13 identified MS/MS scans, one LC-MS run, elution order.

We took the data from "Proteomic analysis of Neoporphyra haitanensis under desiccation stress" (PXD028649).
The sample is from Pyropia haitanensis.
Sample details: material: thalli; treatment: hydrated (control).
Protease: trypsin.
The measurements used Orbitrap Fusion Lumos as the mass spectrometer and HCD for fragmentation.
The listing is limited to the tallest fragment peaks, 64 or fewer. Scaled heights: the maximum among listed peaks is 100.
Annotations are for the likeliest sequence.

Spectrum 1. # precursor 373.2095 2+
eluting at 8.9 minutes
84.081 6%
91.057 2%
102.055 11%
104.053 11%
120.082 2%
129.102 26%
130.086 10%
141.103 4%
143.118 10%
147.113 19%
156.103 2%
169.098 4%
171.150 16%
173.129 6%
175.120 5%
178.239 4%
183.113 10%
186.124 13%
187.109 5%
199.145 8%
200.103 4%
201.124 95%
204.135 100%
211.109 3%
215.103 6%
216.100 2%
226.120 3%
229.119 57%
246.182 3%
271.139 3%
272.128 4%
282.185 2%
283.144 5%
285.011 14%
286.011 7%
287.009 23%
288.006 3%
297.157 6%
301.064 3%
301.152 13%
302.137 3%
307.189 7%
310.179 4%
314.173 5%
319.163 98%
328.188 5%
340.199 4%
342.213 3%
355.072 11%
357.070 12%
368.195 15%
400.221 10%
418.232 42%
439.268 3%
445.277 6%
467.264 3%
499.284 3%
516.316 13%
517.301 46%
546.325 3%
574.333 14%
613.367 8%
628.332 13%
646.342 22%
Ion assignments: 147.113: y1+ +K; 204.135: y2+ +G; 319.163: y3+ +D; 418.232: y4+ +V; 517.301: y5+ +V; 646.342: y6+ +E; 229.119: b2+ +VE; 328.188: b3+ +V; 129.102: y1-H2O+; 130.086: y1-NH3+; 186.124: y2-H2O+; 187.109: y2-NH3+; 301.152: y3-H2O+; 302.137: y3-NH3+; 400.221: y4-H2O+; 499.284: y5-H2O+; 628.332: y6-H2O+; 211.109: b2-H2O+; 310.179: b3-H2O+; 201.124: a2+; 171.150: internal VV-CO; 199.145: internal VV; 215.103: internal VD; 272.128: internal VDG; 314.173: internal VVD; 84.081: imm(K-NH3); 102.055: imm(E)
Sequence: VEVVDGK
ID confidence: almost certain
Theoretical neutral mass: 744.4018 Da; Bond coverage: 6 of 6

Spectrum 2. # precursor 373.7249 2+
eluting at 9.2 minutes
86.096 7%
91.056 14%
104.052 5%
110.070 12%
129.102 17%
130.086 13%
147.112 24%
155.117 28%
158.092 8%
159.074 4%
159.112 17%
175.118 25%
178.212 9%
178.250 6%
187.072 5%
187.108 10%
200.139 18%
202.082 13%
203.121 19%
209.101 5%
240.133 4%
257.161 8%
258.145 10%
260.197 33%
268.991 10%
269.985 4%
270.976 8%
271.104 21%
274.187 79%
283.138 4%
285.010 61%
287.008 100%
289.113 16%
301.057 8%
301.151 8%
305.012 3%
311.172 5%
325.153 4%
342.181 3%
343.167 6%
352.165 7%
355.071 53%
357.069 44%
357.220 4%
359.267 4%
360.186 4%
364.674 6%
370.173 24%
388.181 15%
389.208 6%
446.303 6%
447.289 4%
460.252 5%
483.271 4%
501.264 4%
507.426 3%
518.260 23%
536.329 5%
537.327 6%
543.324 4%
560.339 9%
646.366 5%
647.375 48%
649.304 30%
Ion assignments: 147.112: y1+ +K; 260.197: y2+ +I; 359.267: y3+ +V; 446.303: y4+ +S; 560.339: y5+ +N; 647.375: y6+ +S; 187.108: b2+ +VS; 301.151: b3+ +N; 388.181: b4+ +S; 129.102: y1-H2O+; 130.086: y1-NH3+; 543.324: y5-NH3+; 283.138: b3-H2O+; 370.173: b4-H2O+; 159.112: a2+; 360.186: a4+; 271.104: internal SNS-H2O; 289.113: internal SNS; 86.096: imm(L/I)
Sequence: VSNSVIK
ID confidence: almost certain
Theoretical neutral mass: 745.4334 Da; Bond coverage: 6 of 6

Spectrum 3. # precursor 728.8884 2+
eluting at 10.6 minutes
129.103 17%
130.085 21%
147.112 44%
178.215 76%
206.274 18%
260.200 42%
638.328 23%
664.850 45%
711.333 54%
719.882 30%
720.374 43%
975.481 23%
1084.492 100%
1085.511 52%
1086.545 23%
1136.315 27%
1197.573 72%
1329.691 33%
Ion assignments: 147.112: y1+ +K; 260.200: y2+ +I; 975.481: y9+; 664.850: y12++ +PQQ; 1084.492: b10+; 1197.573: b11+ +I; 129.103: y1-H2O+; 130.085: y1-NH3+; 1086.545: y10-NH3+; 719.882: p-H2O++; 720.374: p-NH3++
Sequence: KPQQEGETGEIIK
ID confidence: highly likely
Theoretical neutral mass: 1455.7569 Da; Bond coverage: 5 of 12

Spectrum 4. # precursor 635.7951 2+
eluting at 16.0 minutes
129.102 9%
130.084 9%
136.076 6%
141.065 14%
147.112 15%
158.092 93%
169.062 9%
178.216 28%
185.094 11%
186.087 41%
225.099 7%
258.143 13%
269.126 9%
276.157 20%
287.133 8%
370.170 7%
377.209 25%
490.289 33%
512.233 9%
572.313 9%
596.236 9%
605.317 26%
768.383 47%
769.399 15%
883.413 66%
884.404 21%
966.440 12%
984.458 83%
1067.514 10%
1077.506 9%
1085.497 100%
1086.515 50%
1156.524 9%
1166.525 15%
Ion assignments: 147.112: y1+ +K; 276.157: y2+ +E; 377.209: y3+ +T; 490.289: y4+ +L; 605.317: y5+ +D; 768.383: y6+ +Y; 883.413: y7+ +D; 984.458: y8+ +T; 1085.497: y9+ +T; 1156.524: y10+ +A; 186.087: b2+ +NA; 287.133: b3+ +T; 129.102: y1-H2O+; 130.084: y1-NH3+; 258.143: y2-H2O+; 966.440: y8-H2O+; 169.062: b2-NH3+; 269.126: b3-H2O+; 370.170: b4-H2O+; 158.092: a2+; 136.076: imm(Y)
Sequence: NATTDYDLTEK
ID confidence: almost certain
Theoretical neutral mass: 1269.5725 Da; Bond coverage: 10 of 10

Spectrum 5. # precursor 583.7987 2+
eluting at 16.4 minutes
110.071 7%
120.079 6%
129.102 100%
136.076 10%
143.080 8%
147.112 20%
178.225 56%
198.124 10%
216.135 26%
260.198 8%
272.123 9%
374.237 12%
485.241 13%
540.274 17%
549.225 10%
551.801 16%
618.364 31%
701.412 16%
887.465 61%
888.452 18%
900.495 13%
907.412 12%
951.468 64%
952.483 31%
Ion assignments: 147.112: y1+ +K; 260.198: y2+ +L; 374.237: y3+ +N; 618.364: y5+ +PF; 951.468: y8+ +GEM(+15.99); 540.274: y9++ +K; 216.135: b2+ +SK; 549.225: b5+ +GEM(+15.99); 907.412: b8+ +PFN; 129.102: y1-H2O+; 887.465: y8-CH4SO+; 198.124: b2-H2O+; 485.241: b5-CH4SO+; 551.801: p-CH4SO++; 120.079: imm(F)
Sequence: SKGEM(+15.99)PFNLK
ID confidence: almost certain
Theoretical neutral mass: 1165.5801 Da; Bond coverage: 6 of 9

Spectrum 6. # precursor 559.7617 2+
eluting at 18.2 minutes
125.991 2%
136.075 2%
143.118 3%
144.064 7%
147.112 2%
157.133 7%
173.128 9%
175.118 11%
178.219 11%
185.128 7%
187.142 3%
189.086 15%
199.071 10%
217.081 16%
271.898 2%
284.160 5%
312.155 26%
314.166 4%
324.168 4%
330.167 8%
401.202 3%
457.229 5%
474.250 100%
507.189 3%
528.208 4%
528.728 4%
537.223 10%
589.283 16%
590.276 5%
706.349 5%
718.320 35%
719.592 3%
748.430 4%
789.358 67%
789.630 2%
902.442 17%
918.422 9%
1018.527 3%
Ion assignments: 175.118: y1+ +R; 474.250: y4+ +PAM; 589.283: y5+ +D; 718.320: y6+ +E; 789.358: y7+ +A; 902.442: y8+ +L; 217.081: b2+ +DT; 330.167: b3+ +L; 401.202: b4+ +A; 199.071: b2-H2O+; 312.155: b3-H2O+; 189.086: a2+; 157.133: internal LA-CO; 185.128: internal LA
Sequence: DTLAEDPAMR
ID confidence: almost certain
Theoretical neutral mass: 1117.5074 Da; Bond coverage: 6 of 9

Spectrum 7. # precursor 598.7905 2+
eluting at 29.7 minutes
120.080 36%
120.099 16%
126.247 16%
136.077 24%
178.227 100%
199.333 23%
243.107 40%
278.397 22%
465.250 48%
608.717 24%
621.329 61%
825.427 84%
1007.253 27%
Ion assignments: 465.250: y4+; 621.329: y6+ +GV; 825.427: y8+ +GF; 243.107: b3+ +AGN; 120.080: imm(F)
Sequence: AGNEGFGVGNFK
ID confidence: highly likely
Theoretical neutral mass: 1195.5622 Da; Bond coverage: 4 of 11

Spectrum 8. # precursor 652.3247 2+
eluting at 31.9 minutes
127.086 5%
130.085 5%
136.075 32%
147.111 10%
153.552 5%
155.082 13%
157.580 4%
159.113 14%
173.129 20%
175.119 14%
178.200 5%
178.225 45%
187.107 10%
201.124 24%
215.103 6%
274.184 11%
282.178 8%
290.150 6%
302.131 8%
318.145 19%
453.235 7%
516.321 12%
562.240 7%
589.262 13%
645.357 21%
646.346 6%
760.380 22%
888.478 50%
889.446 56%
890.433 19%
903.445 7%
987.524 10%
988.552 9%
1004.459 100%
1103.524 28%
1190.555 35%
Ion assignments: 175.119: y1+ +R; 274.184: y2+ +V; 516.321: y4+ +LE; 645.357: y5+ +E; 760.380: y6+ +D; 1004.459: y8+ +DE; 1103.524: y9+ +V; 1190.555: y10+ +S; 201.124: b2+ +LS; 282.178: b3-H2O+; 173.129: a2+; 159.113: internal SV-CO; 187.107: internal SV; 215.103: internal VD
Sequence: LSVDEDELEVR
ID confidence: almost certain
Theoretical neutral mass: 1302.6303 Da; Bond coverage: 8 of 10

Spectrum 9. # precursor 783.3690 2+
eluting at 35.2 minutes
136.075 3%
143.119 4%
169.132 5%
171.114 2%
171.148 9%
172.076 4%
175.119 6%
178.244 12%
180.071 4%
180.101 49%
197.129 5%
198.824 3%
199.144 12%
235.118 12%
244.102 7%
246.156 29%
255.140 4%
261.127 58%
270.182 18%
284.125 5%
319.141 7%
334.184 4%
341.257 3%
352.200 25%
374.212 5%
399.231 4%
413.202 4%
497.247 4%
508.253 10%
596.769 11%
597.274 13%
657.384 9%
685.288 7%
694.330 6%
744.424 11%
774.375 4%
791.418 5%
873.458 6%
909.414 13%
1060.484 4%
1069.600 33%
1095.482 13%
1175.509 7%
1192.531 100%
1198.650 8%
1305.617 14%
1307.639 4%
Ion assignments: 175.119: y1+ +R; 246.156: y2+ +A; 508.253: y4+ +FD; 694.330: y6+ +AD; 909.414: y8+ +SQ; 1095.482: y10+ +GE; 1192.531: y11+ +P; 596.769: y11++; 1305.617: y12+ +I; 261.127: b2+ +LM(+15.99); 374.212: b3+ +I; 1175.509: y11-NH3+; 197.129: b2-CH4SO+; 774.375: p-H2O++; 284.125: internal PGE; 597.274: y11++ M+1
Sequence: LM(+15.99)IPGESQADFDAR
ID confidence: almost certain
Theoretical neutral mass: 1564.7192 Da; Bond coverage: 8 of 13

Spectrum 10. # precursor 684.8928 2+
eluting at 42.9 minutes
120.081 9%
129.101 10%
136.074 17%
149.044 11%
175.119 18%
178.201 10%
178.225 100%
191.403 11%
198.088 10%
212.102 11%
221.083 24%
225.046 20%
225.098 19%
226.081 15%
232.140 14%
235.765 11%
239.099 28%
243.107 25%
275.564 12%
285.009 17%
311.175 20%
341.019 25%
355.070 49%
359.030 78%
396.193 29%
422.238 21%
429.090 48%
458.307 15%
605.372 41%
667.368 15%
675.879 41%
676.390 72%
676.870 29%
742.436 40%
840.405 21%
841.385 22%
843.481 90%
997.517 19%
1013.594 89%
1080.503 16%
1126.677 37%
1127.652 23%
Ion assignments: 175.119: y1+ +R; 232.140: y2+ +G; 458.307: y4+ +II; 605.372: y5+ +F; 742.436: y6+ +H; 843.481: y7+ +T; 422.238: y7++; 1013.594: y9+ +GI; 1126.677: y10+ +L; 243.107: b2+ +QN; 225.098: b2-H2O+; 226.081: b2-NH3+; 396.193: b4-NH3+; 675.879: p-H2O++; 676.390: p-NH3++; 120.081: imm(F)
Sequence: QNLGITHFIIGR
ID confidence: almost certain
Theoretical neutral mass: 1367.7674 Da; Bond coverage: 8 of 11

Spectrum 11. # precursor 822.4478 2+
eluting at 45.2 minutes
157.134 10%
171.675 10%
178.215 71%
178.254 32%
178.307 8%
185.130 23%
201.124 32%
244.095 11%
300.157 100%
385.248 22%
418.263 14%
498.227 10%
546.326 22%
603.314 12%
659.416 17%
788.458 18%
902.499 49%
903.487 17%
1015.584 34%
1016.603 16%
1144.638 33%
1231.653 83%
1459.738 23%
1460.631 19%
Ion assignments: 418.263: y4+; 546.326: y5+ +Q; 659.416: y6+ +I; 788.458: y7+ +E; 902.499: y8+ +N; 1015.584: y9+ +L; 1144.638: y10+ +E; 1231.653: y11+ +S; 185.130: b2+ +IA; 300.157: b3+ +D; 157.134: a2+; 201.124: internal IS; 244.095: internal NE
Sequence: IADISELNEIQTAVK
ID confidence: almost certain
Theoretical neutral mass: 1642.8778 Da; Bond coverage: 10 of 14

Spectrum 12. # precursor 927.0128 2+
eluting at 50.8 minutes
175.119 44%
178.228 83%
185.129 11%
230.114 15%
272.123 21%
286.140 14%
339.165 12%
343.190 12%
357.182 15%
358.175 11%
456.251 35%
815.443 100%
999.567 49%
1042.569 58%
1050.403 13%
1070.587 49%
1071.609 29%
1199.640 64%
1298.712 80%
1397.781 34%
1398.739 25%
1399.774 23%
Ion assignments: 175.119: y1+ +R; 815.443: y9+; 999.567: y11+ +AL; 1070.587: y12+ +A; 1199.640: y13+ +E; 1298.712: y14+ +V; 1397.781: y15+ +V; 272.123: b3+ +VGD; 456.251: b5+ +LA; 185.129: internal LA; 286.140: internal GDL
Sequence: VGDLAVVEAALPSGVSGGVR
ID confidence: highly likely
Theoretical neutral mass: 1852.0054 Da; Bond coverage: 8 of 19

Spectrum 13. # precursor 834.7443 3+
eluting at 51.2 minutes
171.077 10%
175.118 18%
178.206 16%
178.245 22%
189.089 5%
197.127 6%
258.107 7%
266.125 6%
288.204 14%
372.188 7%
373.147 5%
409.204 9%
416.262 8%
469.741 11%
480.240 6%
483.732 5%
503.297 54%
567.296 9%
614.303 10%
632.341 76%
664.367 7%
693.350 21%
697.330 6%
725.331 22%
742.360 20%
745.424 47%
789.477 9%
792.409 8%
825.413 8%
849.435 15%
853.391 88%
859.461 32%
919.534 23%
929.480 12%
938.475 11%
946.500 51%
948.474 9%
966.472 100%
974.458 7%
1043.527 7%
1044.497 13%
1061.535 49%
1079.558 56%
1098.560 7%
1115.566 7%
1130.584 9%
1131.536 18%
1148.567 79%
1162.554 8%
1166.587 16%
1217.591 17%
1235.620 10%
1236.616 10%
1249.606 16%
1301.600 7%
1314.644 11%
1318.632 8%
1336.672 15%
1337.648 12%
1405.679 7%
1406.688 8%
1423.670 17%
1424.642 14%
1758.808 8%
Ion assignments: 175.118: y1+ +R; 288.204: y2+ +L; 416.262: y3+ +Q; 503.297: y4+ +S; 632.341: y5+ +E; 745.424: y6+ +L; 859.461: y7+ +N; 946.500: y8+ +S; 1061.535: y9+ +D; 1148.567: y10+ +S; 1249.606: y11+ +T; 1423.670: y13+ +SS; 825.413: y15++ +IL; 372.188: b3+ +(-17.03)-QIF; 725.331: b6+ +SEH; 853.391: b7+ +Q; 966.472: b8+ +I; 483.732: b8++; 1079.558: b9+ +L; 1166.587: b10+ +S; 929.480: y8-NH3+; 1043.527: y9-H2O+; 1044.497: y9-NH3+; 1131.536: y10-NH3+; 1318.632: y12-H2O+; 1405.679: y13-H2O+; 948.474: b8-H2O+; 1235.620: b11-H2O+; 1336.672: b12-H2O+; 1337.648: b12-NH3+; 197.127: a2+; 697.330: a6+; 938.475: a8+; 171.077: internal ST-H2O; 189.089: internal ST; 266.125: internal HQ; 1236.616: b11-H2O+ M+1; 1406.688: y13-H2O+ M+1
Sequence: (-17.03)-QIFSEHQILSSTSDSNLESQLR
ID confidence: almost certain
Theoretical neutral mass: 2501.2034 Da; Bond coverage: 17 of 21